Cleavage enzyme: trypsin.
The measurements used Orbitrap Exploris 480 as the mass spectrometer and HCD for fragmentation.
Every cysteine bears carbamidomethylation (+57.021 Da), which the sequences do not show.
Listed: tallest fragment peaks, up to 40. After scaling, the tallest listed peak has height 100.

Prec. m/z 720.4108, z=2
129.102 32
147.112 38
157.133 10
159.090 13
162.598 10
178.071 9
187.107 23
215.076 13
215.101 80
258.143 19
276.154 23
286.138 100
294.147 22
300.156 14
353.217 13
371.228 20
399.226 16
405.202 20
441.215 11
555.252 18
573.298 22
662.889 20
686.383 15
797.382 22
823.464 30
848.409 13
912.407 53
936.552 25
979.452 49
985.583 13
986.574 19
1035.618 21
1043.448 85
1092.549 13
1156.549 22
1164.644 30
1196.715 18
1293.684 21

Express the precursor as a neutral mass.
Subtract 1.00728 from the m/z and multiply the result by 2: 1438.807 Da.

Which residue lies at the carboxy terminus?
Lysine, i.e. K.

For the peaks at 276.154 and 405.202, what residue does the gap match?
The separation is 129.048, consistent with glutamate (E) at residue mass 129.043.

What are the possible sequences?
DVLRLPEIVEEK (prob. 99%)

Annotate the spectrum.
- 147.11: y1
- 276.15: y2
- 405.20: y3
- 662.89: y11++
- 215.10: b2
- 823.46: b7
- 936.55: b8
- 1035.62: b9
- 1164.64: b10
- 1293.68: b11
- 129.10: y1-H2O
- 258.14: y2-H2O
- 187.11: a2

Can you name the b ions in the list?
b2, b7, b8, b9, b10 and b11.

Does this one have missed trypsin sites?
Uncut after R4; total 1.